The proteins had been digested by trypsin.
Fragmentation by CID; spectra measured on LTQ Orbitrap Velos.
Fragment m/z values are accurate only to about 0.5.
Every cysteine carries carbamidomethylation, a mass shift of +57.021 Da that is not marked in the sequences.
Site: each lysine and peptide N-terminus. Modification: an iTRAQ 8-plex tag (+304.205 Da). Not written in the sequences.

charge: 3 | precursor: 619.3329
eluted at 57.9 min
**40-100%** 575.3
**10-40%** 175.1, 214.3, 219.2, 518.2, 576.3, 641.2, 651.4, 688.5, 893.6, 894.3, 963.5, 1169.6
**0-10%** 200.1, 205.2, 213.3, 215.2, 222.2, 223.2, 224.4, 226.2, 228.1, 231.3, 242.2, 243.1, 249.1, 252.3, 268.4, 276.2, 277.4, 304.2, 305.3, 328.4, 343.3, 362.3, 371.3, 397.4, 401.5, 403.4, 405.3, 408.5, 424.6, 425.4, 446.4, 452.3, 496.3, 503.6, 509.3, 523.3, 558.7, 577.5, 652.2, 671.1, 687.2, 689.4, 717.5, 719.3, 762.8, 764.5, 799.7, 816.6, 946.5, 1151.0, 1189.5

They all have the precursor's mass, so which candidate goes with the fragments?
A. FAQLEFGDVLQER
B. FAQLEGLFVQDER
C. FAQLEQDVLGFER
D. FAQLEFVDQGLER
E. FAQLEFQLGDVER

Best fit: E

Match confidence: 99%
Matched peaks: 175.1 -> y1; 304.2 -> y2; 403.4 -> y3; 452.3 -> b1; 518.2 -> y4; 523.3 -> b2; 575.3 -> y5; 576.3 -> y5 13C; 641.2 -> b8++; 651.4 -> b3; 688.5 -> y6; 689.4 -> y6 13C; 764.5 -> b4; 893.6 -> b5; 963.5 -> y8